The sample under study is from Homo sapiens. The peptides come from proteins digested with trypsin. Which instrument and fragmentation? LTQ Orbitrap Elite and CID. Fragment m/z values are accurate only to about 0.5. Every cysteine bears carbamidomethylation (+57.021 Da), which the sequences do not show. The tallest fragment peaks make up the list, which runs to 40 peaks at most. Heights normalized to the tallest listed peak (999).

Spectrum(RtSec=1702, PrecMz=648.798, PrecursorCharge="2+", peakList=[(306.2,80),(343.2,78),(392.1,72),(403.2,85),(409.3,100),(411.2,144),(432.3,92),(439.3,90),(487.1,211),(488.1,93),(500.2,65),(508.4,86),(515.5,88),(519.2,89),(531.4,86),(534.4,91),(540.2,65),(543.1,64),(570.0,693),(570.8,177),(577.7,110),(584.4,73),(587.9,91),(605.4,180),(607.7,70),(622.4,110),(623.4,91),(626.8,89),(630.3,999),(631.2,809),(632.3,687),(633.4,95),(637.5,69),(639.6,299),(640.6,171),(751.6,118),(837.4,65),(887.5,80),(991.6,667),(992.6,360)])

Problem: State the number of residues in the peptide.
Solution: It has 11 residues.

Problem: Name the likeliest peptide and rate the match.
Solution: SAM(+15.99)PE(+14.02)GYVQER
Confidence: 85%
Runners-up: something else [15%]

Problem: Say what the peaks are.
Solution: y_3 432.3 | y_4 531.4 | y_6 751.6 | y_8 991.6 | y_9++ 570.0 | y_10++ 605.4 | b_3 306.2 | b_4 403.2 | a_8 837.4 | y_8 M+1 992.6

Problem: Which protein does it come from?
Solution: Green fluorescent protein (GFP, P42212, Aequorea victoria), residues 86 to 96.

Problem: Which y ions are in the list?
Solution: y3, y4, y6, y8, y9 and y10.